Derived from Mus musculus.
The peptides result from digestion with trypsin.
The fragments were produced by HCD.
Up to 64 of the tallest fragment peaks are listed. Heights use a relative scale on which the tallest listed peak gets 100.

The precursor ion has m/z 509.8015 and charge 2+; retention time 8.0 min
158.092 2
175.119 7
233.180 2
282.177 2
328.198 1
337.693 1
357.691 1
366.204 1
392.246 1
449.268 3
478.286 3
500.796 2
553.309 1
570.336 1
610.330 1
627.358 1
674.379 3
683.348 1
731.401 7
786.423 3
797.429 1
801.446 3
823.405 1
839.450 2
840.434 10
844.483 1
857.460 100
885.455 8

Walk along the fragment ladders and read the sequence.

Precursor record: m/z 509.8015 | charge 2+ | neutral mass 1017.588 Da.

y ladder, starting at 19.018 for water plus a proton, read from the C-terminus:
y1 175.119: +156.101 = R
y(n) 570.336: +395.217 = a gap, left open
y(n) 627.358: +57.022 = G
End of the y ladder to MH+: 391.24 = S with the terminal +304.21

b series from the N-terminal end, starting value H+ (1.007):
b1 392.246: +391.239 = S with the terminal +304.21
b2 449.268: +57.022 = G
b4 674.379: +225.111 = perhaps P + Q (order unknown)
b5 731.401: +57.022 = G
b6 844.483: +113.082 = L/I
From the final b ion to the whole peptide (MH+ minus water): 156.10 = R

These steps get as far as [TMTpro]-SG<gap 225.111>GLR, leaving the gaps open. Mass does not tell L from I, so L stands for either.

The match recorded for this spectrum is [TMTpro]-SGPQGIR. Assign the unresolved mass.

225.111 = PQ (calculated 225.111)
Its calculated mass is 1017.589 Da, and the precursor gives 1017.588.

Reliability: confident, 99%
Annotation:
ion	m/z
y1-NH3	158.092
y1	175.119
y3-NH3	328.198
b1	392.246
b2	449.268
prec-H2O 2+	500.796
y5-NH3	553.309
y5	570.336
y6-NH3	610.330
y6	627.358
b4	674.379
b5	731.401
b6	844.483